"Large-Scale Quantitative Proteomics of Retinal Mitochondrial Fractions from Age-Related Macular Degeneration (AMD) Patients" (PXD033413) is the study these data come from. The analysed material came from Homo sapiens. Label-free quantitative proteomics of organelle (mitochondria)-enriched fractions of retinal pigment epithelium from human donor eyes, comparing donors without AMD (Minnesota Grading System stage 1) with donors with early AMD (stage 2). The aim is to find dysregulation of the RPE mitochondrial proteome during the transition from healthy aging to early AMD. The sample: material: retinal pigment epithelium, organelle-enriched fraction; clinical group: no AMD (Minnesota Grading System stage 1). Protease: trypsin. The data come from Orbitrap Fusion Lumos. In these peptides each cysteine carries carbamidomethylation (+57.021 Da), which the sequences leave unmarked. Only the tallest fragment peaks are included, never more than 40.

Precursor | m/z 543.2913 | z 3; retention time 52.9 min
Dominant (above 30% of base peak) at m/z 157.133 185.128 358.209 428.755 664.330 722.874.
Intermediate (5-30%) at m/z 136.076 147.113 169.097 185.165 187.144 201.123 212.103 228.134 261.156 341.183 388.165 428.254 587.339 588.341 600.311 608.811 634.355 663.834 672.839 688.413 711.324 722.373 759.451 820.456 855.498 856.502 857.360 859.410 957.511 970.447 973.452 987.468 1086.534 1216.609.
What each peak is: y1 +K (147.113), y2 +N (261.156), y3 +P (358.209), y5 +YI (634.355), y7 +SV (820.456), y8 +H (957.511), y10 +CV (1216.609), y10^2+ (608.811), y11^2+ +Q (672.839), y12^2+ +V (722.373), b2 +AL (185.128), y3-17 (341.183), y11-18^2+ (663.834), y11-17^2+ (664.330), a2 (157.133), internal PN (212.103), internal VQ (228.134), internal VQC (388.165), Y immonium (136.076), y12^2+ isotope (722.874)
Possible identities:
1. ALVQCVHSVYIPNK	99%
Molecular formula: C73H118N20O20S | Mass error: -1.9 ppm | Share of listed intensity explained: 63% | Cleavages seen: 9 of 13 | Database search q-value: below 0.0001 | Protein: Spermatogenesis-associated protein 20 (SPATA20, Q8TB22) | Residues: 717-730 | Organism: Homo sapiens | Neutral mass: 1626.852 Da | Residues whose order the peaks leave open: A1-L2, C5-V6, S8-V9, Y10-I11